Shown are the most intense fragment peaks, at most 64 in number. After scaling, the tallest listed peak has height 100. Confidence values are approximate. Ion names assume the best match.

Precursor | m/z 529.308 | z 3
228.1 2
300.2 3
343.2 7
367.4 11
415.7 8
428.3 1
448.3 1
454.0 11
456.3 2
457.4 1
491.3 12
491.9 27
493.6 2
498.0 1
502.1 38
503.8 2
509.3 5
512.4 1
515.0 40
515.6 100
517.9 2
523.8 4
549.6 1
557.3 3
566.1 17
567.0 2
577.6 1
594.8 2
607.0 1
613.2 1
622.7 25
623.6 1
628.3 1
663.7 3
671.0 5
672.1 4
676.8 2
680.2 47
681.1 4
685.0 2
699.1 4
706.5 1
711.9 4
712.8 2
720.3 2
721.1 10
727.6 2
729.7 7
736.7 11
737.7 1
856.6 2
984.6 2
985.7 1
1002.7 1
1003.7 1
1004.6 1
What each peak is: 680.2 [y12++]; 502.1 [y9++]; 622.7 [y11++]; 566.1 [y10++]; 491.3 [y13+++]; 367.4 [y6++]; 736.7 [y13++]; 415.7 [y11+++ or y7-H2O++]; 343.2 [b3]; 671.0 [y12-H2O++]; 228.1 [b2]
Peptide call: [+43.0058]-ALDLKPGDRVLFAK (probable)
Modifications: carbamylation on the N-terminus | Chemical formula: C72H120N20O20 | Calculated monoisotopic mass: 1584.8988 Da | Explained intensity: 40% | Backbone bonds with an ion: 6 of 13 | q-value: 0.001 | Protein's organism: Acidithiobacillus caldus | Residues the ladder does not order: P6-D8, R9-K14

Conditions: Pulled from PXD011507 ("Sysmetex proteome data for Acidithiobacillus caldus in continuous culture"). Sampled organism(s): Acidithiobacillus caldus. Recorded for this sample: strain: DSM 8584; genome: GCF_000175575.2; setting: axenic continuous culture, 38 °C; medium: Mackintosh basal salt medium with 5 mM potassium tetrathionate, pH 2.0. The protease used was trypsin. MS2 spectra: CID, acquired on LTQ Orbitrap Elite. Low-resolution MS/MS; allow 0.5 m/z on fragment masses.